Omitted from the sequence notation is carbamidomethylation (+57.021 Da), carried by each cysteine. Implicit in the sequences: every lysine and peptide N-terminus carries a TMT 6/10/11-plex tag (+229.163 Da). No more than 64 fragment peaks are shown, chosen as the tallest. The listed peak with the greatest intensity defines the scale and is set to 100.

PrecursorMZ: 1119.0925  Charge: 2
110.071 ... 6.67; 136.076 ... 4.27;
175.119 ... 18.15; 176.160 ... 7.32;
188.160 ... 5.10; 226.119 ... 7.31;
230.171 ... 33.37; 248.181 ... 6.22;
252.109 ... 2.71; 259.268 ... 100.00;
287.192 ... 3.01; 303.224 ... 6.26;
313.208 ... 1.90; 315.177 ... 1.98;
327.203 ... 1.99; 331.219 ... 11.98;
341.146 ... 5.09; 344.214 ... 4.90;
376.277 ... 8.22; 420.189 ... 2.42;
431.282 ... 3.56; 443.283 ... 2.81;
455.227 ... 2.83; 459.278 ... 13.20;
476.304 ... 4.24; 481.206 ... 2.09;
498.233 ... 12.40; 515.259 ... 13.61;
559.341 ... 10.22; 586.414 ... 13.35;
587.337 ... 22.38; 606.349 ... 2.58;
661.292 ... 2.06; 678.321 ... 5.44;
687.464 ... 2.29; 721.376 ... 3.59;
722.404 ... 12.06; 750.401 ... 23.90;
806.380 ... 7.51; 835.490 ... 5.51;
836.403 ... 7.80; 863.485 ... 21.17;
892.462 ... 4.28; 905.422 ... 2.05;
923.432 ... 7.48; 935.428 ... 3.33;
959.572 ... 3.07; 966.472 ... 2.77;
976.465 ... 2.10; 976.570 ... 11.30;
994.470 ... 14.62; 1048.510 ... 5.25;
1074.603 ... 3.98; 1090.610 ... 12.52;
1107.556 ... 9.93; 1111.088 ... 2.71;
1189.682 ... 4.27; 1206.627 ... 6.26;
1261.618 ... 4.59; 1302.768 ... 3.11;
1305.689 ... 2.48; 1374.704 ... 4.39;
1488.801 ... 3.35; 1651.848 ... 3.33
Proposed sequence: TQQYLLNVLEQYPQDR
Confidence: secure
Not ruled out: n/a
Calculated monoisotopic mass: 2236.1691 Da
Mass error: +0.6 ppm
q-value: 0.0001
Taxon: Bacillus subtilis
Order not shown by the fragments: P13-D15
Fragment annotation: 175.119 y1 | 515.259 y4 | 678.321 y5 | 806.380 y6 | 935.428 y7 | 1048.510 y8 | 1261.618 y10 | 1374.704 y11 | 331.219 b1 | 459.278 b2 | 587.337 b3 | 750.401 b4 | 863.485 b5 | 976.570 b6 | 1090.610 b7 | 1189.682 b8 | 1302.768 b9 | 498.233 y4-NH3 | 661.292 y5-NH3 | 303.224 a1 | 431.282 a2 | 559.341 a3 | 722.404 a4 | 835.490 a5 | 226.119 int(PQ) | 327.203 int(LNV) | 341.146 int(PQD) | 420.189 int(QQY) | 136.076 immonium Y | 230.171 tag ion

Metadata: Organism(s): Bacillus subtilis PY79. Recorded for this sample: strain: PY79; material: mature spores; extract: high pH reversed-phase peptide fraction; fraction: 4. The digesting enzyme was trypsin. Source instrument: Orbitrap Fusion.